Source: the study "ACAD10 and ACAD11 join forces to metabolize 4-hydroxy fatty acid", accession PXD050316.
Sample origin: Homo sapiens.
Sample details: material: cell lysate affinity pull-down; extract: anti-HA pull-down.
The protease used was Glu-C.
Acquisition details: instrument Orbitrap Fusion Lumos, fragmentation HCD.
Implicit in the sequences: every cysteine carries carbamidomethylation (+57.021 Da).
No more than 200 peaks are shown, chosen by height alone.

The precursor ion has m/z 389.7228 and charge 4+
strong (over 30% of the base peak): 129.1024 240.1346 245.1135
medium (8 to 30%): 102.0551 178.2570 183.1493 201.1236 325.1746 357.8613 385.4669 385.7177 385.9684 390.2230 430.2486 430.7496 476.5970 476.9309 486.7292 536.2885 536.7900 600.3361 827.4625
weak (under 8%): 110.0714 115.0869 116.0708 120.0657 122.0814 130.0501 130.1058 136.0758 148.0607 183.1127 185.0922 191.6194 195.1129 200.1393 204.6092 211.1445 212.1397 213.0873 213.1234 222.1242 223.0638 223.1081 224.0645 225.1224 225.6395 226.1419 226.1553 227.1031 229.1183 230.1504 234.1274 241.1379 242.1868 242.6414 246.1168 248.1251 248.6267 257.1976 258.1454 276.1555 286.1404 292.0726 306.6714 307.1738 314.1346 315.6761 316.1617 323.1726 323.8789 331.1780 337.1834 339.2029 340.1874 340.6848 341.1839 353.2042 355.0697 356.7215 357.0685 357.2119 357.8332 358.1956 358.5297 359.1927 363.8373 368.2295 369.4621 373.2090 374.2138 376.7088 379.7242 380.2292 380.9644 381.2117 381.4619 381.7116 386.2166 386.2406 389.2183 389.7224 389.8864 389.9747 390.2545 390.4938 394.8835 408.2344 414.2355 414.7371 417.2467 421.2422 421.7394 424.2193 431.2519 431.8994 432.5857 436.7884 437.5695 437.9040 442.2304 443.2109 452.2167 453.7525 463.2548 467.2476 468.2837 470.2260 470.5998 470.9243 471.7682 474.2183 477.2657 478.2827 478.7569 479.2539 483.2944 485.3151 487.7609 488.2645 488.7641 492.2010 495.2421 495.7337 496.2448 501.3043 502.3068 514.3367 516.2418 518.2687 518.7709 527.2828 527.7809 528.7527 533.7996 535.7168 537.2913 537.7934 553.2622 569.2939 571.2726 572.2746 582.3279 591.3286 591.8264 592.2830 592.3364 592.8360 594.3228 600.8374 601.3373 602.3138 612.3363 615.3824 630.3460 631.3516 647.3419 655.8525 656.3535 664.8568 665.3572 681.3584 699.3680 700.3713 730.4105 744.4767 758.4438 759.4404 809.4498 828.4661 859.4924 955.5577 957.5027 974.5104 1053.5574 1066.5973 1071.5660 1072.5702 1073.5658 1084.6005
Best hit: KVEKPDTKEKKPE (high)
Elemental formula: C68H118N18O23 | Theoretical neutral mass: 1554.8617 Da | Error: +0.2 ppm | Bond coverage: 12 of 12 | Protein: Large ribosomal subunit protein eL6 (RPL6, Q02878) | Protein positions: 5-17 | Protein's organism: Homo sapiens | Neutral mass: 1554.862 Da
Fragment ions: {"148.0607": "y1", "245.1135": "y2", "373.2090": "y3", "501.3043": "y4", "630.3460": "y5", "315.6761": "y5²⁺", "758.4438": "y6", "379.7242": "y6²⁺", "859.4924": "y7", "430.2486": "y7²⁺", "974.5104": "y8", "487.7609": "y8²⁺", "1071.5660": "y9", "536.2885": "y9²⁺", "357.8613": "y9³⁺", "600.3361": "y10²⁺", "664.8568": "y11²⁺", "476.5970": "y12³⁺", "357.2119": "b3", "592.3364": "b10²⁺", "130.0501": "y1-H2O", "227.1031": "y2-H2O", "483.2944": "y4-H2O", "242.6414": "y4-NH3²⁺", "612.3363": "y5-H2O", "306.6714": "y5-H2O²⁺", "421.2422": "y7-H2O²⁺", "478.7569": "y8-H2O²⁺", "1053.5574": "y9-H2O", "527.2828": "y9-H2O²⁺", "591.3286": "y10-H2O²⁺", "591.8264": "y10-NH3²⁺", "655.8525": "y11-H2O²⁺", "211.1445": "b2-NH3", "339.2029": "b3-H2O", "340.1874": "b3-NH3", "468.2837": "b4-NH3", "340.6848": "b6-NH3²⁺", "385.4669": "parent-NH3⁴⁺", "389.7224": "parent⁴⁺", "314.1346": "internal PDT", "341.1839": "internal KPD", "359.1927": "internal TKE", "368.2295": "internal KEK-H2O", "386.2406": "internal KEK", "442.2304": "internal KPDT", "470.2260": "internal EKPD", "474.2183": "internal DTKE", "514.3367": "internal KEKK", "571.2726": "internal PDTKE", "699.3680": "internal PDTKEK", "102.0551": "imm(E)", "246.1168": "y2 isotope", "307.1738": "y5-H2O²⁺ isotope", "358.1956": "y9³⁺ isotope", "358.5297": "y9³⁺ 2nd isotope", "374.2138": "y3 isotope", "380.2292": "y6²⁺ isotope", "385.7177": "parent-NH3⁴⁺ isotope", "385.9684": "parent-NH3⁴⁺ 2nd isotope", "386.2166": "parent-NH3⁴⁺ 3rd isotope", "389.9747": "parent⁴⁺ isotope", "430.7496": "y7²⁺ isotope", "431.2519": "y7²⁺ 2nd isotope", "476.9309": "y12³⁺ isotope", "477.2657": "y12³⁺ 2nd isotope", "479.2539": "y8-H2O²⁺ isotope", "488.2645": "y8²⁺ isotope", "488.7641": "y8²⁺ 2nd isotope", "502.3068": "y4 isotope", "527.7809": "y9-H2O²⁺ isotope", "536.7900": "y9²⁺ isotope", "537.2913": "y9²⁺ 2nd isotope", "537.7934": "y9²⁺ 3rd isotope", "572.2746": "internal PDTKE isotope", "592.8360": "b10²⁺ isotope", "600.8374": "y10²⁺ isotope", "601.3373": "y10²⁺ 2nd isotope", "631.3516": "y5 isotope", "656.3535": "y11-H2O²⁺ isotope", "665.3572": "y11²⁺ isotope", "700.3713": "internal PDTKEK isotope", "759.4404": "y6 isotope", "1072.5702": "y9 isotope", "1073.5658": "y9 2nd isotope"}